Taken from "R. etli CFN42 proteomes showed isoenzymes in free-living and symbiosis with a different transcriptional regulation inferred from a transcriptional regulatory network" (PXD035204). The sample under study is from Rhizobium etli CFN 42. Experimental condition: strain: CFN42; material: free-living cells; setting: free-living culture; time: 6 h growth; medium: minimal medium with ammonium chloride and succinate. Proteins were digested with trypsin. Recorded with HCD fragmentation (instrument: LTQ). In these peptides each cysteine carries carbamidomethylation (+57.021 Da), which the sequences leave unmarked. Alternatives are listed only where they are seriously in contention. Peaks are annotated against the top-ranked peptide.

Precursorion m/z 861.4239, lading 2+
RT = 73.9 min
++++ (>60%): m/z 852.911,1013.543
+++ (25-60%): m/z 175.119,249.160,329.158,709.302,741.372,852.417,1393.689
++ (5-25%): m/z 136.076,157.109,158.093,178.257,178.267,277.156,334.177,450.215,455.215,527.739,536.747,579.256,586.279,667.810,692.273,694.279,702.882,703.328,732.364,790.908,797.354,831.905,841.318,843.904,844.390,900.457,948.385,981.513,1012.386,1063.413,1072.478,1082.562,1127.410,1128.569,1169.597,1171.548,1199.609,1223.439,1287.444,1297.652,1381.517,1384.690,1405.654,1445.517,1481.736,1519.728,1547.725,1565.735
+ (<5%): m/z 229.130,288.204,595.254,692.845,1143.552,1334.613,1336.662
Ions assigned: {"y1 +R": 175.12, "y8": 900.46, "y9 +L": 1013.54, "y10 +D": 1128.57, "y11 +A": 1199.61, "y12 +H": 1336.66, "y13 +G": 1393.69, "y15 +GD": 1565.74, "b3 +RGD": 329.16, "b7": 709.30, "b9++ +LS": 455.22, "b10 +Y": 1072.48, "b10++": 536.75, "b11 +V": 1171.55, "b11++": 586.28, "b12 +Y": 1334.61, "b12++": 667.81, "b13 +A": 1405.65, "b13++": 703.33, "b15 +AA": 1547.73, "y1-H2O": 157.11, "y1-NH3": 158.09, "y2-NH3": 229.13, "b7-NH3": 692.27, "b10-H2O++": 527.74, "a11": 1143.55, "a15": 1519.73, "precursor-H2O++": 852.42, "precursor-NH3++": 852.91, "imm(Y)": 136.08}
Rank 1: RGDGHADLSYVYAAAR, probability 99%
Modifications: none
Formula: C74H112N24O24
Calculated mass: 1720.8281 Da
Bond coverage: 13 of 15
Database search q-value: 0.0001
Protein match: UDP-glucose 6-dehydrogenase (rkpK, Q2K584)
Position in protein: 86-101
Taxon: Rhizobium etli
Measured neutral mass: 1720.833 Da
Residues whose order the peaks leave open: G2-D3
Likely also present: YLGTCDGNMDEGSM[+15.9949]R [z=2] - b2 277.16, b3 334.18, b5 595.25, y7 841.32, b9 1012.39, b10 1127.41, y11 1287.44, y13 1445.52